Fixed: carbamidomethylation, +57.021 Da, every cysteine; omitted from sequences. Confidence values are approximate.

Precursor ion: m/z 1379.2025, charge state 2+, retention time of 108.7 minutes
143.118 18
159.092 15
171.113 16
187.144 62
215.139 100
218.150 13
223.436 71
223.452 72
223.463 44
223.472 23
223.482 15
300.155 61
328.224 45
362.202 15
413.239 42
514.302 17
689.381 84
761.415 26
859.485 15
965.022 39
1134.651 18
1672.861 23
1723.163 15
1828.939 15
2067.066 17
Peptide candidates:
1) TIIWNGPM[+15.9949]GVFEFDKFAVGTEAIAK - very likely
Modifications: oxidation on M8 | Elemental formula: C129H193N29O36S | Theoretical neutral mass: 2756.3884 Da | Precursor mass error: +0.8 ppm | Cleavages seen: 9 of 24 | Taxon: Cajanus cajan | Residues the ladder does not order: T1-I2, N5-M8, G9-V10, F11-D14, K15-F16, A17-V18, G19-I23, A24-K25
Marked peaks: 143.118 internal AV-CO, 159.092 imm W, 171.113 internal AV, 187.144 a2, 215.139 b2, 218.150 y2, 328.224 b3, 514.302 b4, 689.381 y7, 859.485 y9, 1134.651 y11, 1672.861 y15, 1828.939 y17

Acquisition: The biological material was derived from Cajanus cajan. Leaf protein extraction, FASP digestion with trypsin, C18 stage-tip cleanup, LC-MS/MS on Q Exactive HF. Cleavage enzyme: trypsin. What were the spectra measured on? Q Exactive HF.